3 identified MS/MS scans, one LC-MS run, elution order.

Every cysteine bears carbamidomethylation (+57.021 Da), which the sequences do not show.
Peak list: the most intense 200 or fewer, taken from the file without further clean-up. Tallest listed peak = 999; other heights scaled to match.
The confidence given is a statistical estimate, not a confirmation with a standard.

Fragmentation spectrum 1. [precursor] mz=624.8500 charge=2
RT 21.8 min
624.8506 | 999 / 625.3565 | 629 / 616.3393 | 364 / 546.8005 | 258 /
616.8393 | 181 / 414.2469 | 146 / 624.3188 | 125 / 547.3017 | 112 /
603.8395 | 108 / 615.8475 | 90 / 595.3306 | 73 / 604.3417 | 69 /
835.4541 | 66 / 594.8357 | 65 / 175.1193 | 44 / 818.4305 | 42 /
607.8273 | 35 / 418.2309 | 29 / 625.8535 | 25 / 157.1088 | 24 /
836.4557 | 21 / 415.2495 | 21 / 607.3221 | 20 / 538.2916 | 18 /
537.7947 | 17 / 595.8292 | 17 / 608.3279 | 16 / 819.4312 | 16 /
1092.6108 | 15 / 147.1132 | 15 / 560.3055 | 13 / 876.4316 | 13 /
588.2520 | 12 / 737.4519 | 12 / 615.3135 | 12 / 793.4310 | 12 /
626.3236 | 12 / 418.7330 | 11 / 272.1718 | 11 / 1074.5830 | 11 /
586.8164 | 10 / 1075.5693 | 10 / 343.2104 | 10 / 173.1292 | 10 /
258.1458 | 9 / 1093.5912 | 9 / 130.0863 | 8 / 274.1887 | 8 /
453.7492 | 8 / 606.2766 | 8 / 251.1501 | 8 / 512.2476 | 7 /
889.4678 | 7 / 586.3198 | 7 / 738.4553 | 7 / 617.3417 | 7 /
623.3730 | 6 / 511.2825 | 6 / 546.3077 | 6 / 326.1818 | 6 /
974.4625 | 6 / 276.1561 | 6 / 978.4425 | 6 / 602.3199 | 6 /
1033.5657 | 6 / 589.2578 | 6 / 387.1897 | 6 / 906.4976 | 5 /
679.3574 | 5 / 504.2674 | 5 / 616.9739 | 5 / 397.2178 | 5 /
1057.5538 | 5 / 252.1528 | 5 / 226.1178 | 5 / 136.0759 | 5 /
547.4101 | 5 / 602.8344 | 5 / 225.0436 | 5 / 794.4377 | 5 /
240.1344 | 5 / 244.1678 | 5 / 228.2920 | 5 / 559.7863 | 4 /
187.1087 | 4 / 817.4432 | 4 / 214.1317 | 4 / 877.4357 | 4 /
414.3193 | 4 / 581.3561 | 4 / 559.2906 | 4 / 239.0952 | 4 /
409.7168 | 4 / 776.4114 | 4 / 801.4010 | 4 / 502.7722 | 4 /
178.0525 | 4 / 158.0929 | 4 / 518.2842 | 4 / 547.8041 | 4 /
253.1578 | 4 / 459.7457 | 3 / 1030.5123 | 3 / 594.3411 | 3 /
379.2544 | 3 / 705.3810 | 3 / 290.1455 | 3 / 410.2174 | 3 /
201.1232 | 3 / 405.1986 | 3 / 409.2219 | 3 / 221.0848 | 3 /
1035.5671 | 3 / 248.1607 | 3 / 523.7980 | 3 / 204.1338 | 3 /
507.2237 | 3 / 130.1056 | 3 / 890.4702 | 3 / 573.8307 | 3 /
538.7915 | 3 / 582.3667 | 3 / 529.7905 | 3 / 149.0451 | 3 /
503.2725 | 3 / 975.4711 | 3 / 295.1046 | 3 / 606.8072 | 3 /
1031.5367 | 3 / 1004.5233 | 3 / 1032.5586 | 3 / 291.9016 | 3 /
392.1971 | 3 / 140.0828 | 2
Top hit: RGPVGRPDAPAR [90%]
Precursor error: +0.6 ppm
Marked peaks: 157.1088 -> y1-H2O+ | 158.0929 -> y1-NH3+ | 175.1193 -> y1+ | 214.1317 -> b2+ | 240.1344 -> internal-APA | 326.1818 -> y3-NH3+ | 343.2104 -> y3+ | 397.2178 -> y4-NH3+ | 409.2219 -> b8-H2O++ | 409.7168 -> b8-NH3++ | 410.2174 -> b8-NH3++ 13C | 414.2469 -> y4+ | 415.2495 -> y4+ 13C | 418.2309 -> b8++ | 418.7330 -> b8++ 13C | 453.7492 -> b9++ | 512.2476 -> y5-NH3+ | 518.2842 -> y10++ | 537.7947 -> b11++ | 538.2916 -> y11-NH3++ | 538.7915 -> y11-NH3++ 13C | 546.8005 -> y11++ | 547.3017 -> y11++ 13C | 547.8041 -> y11++ 13C2 | 615.8475 -> prec-H2O++ | 616.3393 -> prec-NH3++ | 616.8393 -> prec-NH3++ 13C | 617.3417 -> prec-NH3++ 13C2 | 624.8506 -> prec++ | 625.3565 -> prec++ 13C | 625.8535 -> prec++ 13C2 | 817.4432 -> b8-H2O+ | 818.4305 -> b8-NH3+ | 819.4312 -> b8-NH3+ 13C | 835.4541 -> b8+ | 836.4557 -> b8+ 13C | 889.4678 -> b9-NH3+ | 890.4702 -> b9-NH3+ 13C | 906.4976 -> b9+ | 1035.5671 -> y10+ | 1057.5538 -> b11-NH3+ | 1074.5830 -> b11+ | 1075.5693 -> y11-NH3+

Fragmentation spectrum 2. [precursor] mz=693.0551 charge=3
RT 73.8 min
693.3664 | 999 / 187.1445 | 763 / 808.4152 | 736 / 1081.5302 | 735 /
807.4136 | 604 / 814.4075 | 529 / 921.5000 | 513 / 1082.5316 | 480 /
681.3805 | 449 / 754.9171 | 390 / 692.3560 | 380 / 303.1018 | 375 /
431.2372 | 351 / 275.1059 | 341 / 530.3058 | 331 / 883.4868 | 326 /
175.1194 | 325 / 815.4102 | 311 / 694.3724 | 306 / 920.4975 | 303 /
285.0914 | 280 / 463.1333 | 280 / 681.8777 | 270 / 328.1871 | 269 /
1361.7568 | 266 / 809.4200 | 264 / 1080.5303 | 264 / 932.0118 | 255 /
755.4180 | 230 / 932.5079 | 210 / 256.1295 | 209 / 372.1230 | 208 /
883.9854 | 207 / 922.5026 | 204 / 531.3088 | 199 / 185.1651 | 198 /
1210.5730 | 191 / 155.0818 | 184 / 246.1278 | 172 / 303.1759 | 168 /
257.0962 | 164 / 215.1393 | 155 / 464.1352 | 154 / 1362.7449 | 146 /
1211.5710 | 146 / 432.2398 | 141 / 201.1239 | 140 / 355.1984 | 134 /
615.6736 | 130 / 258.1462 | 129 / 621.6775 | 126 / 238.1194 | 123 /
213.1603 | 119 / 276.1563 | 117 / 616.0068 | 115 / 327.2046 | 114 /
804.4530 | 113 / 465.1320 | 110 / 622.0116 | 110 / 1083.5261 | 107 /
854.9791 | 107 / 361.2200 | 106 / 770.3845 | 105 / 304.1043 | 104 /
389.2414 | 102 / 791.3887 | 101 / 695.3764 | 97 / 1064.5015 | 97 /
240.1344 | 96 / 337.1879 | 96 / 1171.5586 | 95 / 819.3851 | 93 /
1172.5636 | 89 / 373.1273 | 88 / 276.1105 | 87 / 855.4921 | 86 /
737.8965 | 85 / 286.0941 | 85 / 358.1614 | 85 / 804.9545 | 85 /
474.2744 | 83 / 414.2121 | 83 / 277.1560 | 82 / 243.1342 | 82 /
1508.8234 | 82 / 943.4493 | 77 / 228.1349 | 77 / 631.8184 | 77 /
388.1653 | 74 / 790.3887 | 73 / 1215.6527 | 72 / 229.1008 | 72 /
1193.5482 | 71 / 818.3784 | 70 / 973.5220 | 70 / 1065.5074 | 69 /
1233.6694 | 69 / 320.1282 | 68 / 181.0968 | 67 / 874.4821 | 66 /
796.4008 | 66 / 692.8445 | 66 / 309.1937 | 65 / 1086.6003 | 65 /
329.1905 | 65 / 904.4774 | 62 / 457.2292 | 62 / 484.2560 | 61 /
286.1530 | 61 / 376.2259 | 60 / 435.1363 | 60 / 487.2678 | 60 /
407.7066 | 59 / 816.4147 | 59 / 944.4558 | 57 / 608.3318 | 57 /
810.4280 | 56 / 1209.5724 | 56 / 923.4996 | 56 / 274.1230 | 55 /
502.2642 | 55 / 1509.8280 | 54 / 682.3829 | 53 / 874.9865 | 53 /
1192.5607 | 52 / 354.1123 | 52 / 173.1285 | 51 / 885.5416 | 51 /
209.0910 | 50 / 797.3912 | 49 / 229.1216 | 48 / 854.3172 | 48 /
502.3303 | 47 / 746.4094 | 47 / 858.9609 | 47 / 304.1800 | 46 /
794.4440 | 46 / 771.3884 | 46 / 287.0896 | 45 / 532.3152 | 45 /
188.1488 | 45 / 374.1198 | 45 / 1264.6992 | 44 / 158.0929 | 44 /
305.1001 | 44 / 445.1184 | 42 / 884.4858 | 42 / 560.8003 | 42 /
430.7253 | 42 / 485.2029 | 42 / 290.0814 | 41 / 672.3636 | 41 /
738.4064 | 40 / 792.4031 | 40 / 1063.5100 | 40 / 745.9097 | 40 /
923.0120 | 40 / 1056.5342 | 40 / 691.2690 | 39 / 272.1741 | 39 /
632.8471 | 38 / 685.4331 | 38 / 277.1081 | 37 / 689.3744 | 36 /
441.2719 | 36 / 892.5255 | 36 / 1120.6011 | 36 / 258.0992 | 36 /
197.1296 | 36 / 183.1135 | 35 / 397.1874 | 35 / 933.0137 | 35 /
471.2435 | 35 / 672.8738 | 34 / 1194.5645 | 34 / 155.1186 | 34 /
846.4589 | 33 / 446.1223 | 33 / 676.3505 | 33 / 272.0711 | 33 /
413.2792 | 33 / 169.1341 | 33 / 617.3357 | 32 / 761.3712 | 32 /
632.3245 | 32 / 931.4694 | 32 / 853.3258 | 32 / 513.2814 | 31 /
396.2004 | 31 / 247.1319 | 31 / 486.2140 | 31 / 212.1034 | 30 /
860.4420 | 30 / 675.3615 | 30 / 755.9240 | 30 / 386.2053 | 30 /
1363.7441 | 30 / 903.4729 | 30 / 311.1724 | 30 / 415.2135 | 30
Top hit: TLPGTVFPSERPGHVLIEK [99%]
Precursor error: +3.2 ppm
Marked peaks: 187.1445 -> a2+ | 188.1488 -> a2+ 13C | 197.1296 -> b2-H2O+ | 215.1393 -> b2+ | 238.1194 -> internal-PGT-H2O | 256.1295 -> internal-PGT | 258.1462 -> y2-H2O+ | 276.1563 -> y2+ | 355.1984 -> internal-PGTV | 361.2200 -> y6-NH3++ | 389.2414 -> y3+ | 502.2642 -> internal-PGTVF | 502.3303 -> y4+ | 621.6775 -> y17+++ | 622.0116 -> y17+++ 13C | 672.8738 -> y12-NH3++ | 681.3805 -> y12++ | 681.8777 -> y12++ 13C | 682.3829 -> y12++ 13C2 | 745.9097 -> y13-H2O++ | 746.4094 -> y13-NH3++ | 754.9171 -> y13++ | 755.4180 -> y13++ 13C | 755.9240 -> y13++ 13C2 | 804.4530 -> y14++ | 804.9545 -> y14++ 13C | 846.4589 -> y15-NH3++ | 854.9791 -> y15++ | 874.4821 -> y16-H2O++ | 874.9865 -> y16-H2O++ 13C | 883.4868 -> y16++ | 883.9854 -> y16++ 13C | 884.4858 -> y16++ 13C2 | 892.5255 -> y8+ | 932.0118 -> y17++ | 932.5079 -> y17++ 13C | 933.0137 -> y17++ 13C2 | 1264.6992 -> y11+ | 1361.7568 -> y12+ | 1508.8234 -> y13+ | 1509.8280 -> y13+ 13C

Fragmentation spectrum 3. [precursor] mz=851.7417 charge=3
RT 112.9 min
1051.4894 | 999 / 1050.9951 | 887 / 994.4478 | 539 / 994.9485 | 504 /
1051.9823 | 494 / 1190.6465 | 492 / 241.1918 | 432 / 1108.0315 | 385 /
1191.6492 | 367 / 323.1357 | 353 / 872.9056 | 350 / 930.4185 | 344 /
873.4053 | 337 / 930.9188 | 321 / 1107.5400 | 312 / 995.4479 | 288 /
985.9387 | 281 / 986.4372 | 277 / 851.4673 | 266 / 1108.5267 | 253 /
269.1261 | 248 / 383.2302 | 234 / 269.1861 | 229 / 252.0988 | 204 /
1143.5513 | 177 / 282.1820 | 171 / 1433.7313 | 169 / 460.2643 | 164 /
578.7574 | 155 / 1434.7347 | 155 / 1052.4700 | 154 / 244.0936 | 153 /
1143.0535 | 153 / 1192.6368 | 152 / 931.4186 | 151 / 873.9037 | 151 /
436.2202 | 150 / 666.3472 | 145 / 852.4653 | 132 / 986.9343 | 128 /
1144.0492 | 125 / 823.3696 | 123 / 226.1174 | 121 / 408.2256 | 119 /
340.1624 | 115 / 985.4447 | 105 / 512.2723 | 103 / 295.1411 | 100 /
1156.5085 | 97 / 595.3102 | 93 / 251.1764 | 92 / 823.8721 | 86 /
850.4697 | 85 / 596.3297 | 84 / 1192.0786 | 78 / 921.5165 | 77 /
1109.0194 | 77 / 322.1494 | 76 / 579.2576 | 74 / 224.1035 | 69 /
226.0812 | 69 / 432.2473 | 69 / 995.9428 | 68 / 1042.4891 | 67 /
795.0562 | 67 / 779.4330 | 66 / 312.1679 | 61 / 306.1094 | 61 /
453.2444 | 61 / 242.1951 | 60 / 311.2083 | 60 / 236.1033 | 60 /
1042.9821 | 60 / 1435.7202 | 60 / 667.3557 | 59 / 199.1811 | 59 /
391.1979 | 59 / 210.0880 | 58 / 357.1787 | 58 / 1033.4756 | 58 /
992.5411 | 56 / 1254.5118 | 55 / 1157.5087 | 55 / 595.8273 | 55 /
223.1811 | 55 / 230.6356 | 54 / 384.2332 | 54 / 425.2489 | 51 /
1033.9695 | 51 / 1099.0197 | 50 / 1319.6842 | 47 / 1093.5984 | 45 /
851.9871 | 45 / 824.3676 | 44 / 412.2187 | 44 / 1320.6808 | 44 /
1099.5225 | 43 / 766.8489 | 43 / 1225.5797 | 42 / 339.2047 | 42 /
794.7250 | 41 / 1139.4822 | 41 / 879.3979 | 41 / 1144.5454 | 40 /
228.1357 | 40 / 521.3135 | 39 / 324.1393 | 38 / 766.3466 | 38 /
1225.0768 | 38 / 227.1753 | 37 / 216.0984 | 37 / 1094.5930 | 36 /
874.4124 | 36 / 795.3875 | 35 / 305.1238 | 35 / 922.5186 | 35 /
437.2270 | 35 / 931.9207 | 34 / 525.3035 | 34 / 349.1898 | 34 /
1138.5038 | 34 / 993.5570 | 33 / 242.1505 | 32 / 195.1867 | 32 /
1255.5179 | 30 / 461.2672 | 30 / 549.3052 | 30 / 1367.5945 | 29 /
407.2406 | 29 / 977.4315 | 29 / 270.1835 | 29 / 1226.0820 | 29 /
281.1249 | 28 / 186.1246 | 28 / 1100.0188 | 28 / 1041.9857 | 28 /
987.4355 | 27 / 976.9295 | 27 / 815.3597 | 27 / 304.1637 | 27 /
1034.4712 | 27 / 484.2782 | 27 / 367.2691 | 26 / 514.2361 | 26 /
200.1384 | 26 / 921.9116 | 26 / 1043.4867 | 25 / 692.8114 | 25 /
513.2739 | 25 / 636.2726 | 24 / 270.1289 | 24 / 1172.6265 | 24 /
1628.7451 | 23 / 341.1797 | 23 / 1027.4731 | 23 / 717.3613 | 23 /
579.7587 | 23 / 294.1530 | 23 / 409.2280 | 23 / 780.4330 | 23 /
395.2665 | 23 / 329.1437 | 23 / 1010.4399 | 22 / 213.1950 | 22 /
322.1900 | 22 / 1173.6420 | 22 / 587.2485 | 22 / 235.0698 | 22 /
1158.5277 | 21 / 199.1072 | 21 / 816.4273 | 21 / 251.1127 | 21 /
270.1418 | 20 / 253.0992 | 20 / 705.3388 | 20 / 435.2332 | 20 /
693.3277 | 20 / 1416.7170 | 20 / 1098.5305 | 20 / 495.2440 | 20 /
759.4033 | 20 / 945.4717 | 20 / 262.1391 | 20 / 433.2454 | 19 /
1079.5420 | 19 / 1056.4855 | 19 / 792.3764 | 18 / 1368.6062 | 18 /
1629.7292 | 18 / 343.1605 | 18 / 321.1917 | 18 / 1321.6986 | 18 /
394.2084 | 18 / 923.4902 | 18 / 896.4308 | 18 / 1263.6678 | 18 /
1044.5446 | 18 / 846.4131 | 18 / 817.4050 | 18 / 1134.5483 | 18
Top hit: NGPALLQDVNFLDEMSSFDRER [99%]
Precursor error: +2.6 ppm
Marked peaks: 199.1811 -> internal-LL-CO | 216.0984 -> internal-QD-CO | 226.1174 -> internal-GPA | 227.1753 -> internal-LL | 230.6356 -> y3++ | 242.1505 -> internal-LQ | 244.0936 -> internal-QD | 251.1127 -> b3-H2O+ | 252.0988 -> b3-NH3+ | 253.0992 -> b3-NH3+ 13C | 269.1261 -> b3+ | 270.1289 -> b3+ 13C | 282.1820 -> internal-PAL | 304.1637 -> y2+ | 312.1679 -> a4+ | 322.1494 -> b4-H2O+ | 323.1357 -> b4-NH3+ | 324.1393 -> b4-NH3+ 13C | 339.2047 -> internal-GPAL | 340.1624 -> b4+ | 343.1605 -> internal-QDV | 357.1787 -> internal-LQD | 395.2665 -> internal-PALL | 425.2489 -> a5+ | 435.2332 -> b5-H2O+ | 436.2202 -> b5-NH3+ | 437.2270 -> b5-NH3+ 13C | 453.2444 -> b5+ | 460.2643 -> y3+ | 461.2672 -> y3+ 13C | 514.2361 -> y8++ | 549.3052 -> b6-NH3+ | 578.7574 -> y9++ | 579.2576 -> y9++ 13C | 579.7587 -> y9++ 13C2 | 636.2726 -> y10++ | 692.8114 -> y11++ | 705.3388 -> y5-NH3+ | 766.3466 -> y12++ | 766.8489 -> y12++ 13C | 794.7250 -> y20+++ | 795.0562 -> y20+++ 13C | 795.3875 -> y20+++ 13C2 | 823.3696 -> y13++ | 823.8721 -> y13++ 13C | 824.3676 -> y13++ 13C2 | 872.9056 -> y14++ | 873.4053 -> y14++ 13C | 873.9037 -> y14++ 13C2 | 874.4124 -> y14++ 13C3 | 879.3979 -> y7-NH3+ | 896.4308 -> y7+ | 921.9116 -> y15-NH3++ | 930.4185 -> y15++ | 930.9188 -> y15++ 13C | 931.4186 -> y15++ 13C2 | 931.9207 -> y15++ 13C3 | 985.4447 -> y16-H2O++ | 985.9387 -> y16-NH3++ | 986.4372 -> y16-NH3++ 13C | 986.9343 -> y16-NH3++ 13C2 | 987.4355 -> y16-NH3++ 13C3 | 994.4478 -> y16++ | 994.9485 -> y16++ 13C | 995.4479 -> y16++ 13C2 | 995.9428 -> y16++ 13C3 | 1010.4399 -> y8-NH3+ | 1027.4731 -> y8+ | 1041.9857 -> y17-H2O++ | 1042.4891 -> y17-H2O++ 13C | 1042.9821 -> y17-H2O++ 13C2 | 1043.4867 -> y17-H2O++ 13C3 | 1050.9951 -> y17++ | 1051.4894 -> y17++ 13C | 1051.9823 -> y17++ 13C2 | 1098.5305 -> y18-H2O++ | 1099.0197 -> y18-NH3++ | 1099.5225 -> y18-NH3++ 13C | 1100.0188 -> y18-NH3++ 13C2 | 1107.5400 -> y18++ | 1138.5038 -> y9-H2O+ | 1139.4822 -> y9-NH3+ | 1143.0535 -> y19++ | 1143.5513 -> y19++ 13C | 1144.0492 -> y19++ 13C2 | 1144.5454 -> y19++ 13C3 | 1156.5085 -> y9+ | 1157.5087 -> y9+ 13C | 1254.5118 -> y10-NH3+ | 1255.5179 -> y10-NH3+ 13C | 1367.5945 -> y11-NH3+ | 1368.6062 -> y11-NH3+ 13C

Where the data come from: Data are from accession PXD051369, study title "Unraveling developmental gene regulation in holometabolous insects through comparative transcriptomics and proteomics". Biological source: Bombyx mori. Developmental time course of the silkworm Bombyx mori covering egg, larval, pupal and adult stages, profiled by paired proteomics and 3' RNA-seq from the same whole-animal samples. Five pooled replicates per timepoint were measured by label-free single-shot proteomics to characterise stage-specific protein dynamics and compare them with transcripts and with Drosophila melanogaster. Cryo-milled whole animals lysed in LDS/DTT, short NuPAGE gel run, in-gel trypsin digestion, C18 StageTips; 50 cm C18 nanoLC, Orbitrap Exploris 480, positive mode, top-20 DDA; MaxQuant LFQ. Sample conditions: material: whole animal; time: pupa, day 3 post-pupation; stage: pupa. The enzyme used for digestion was trypsin. Instrument: Orbitrap Exploris 480; fragmentation: HCD.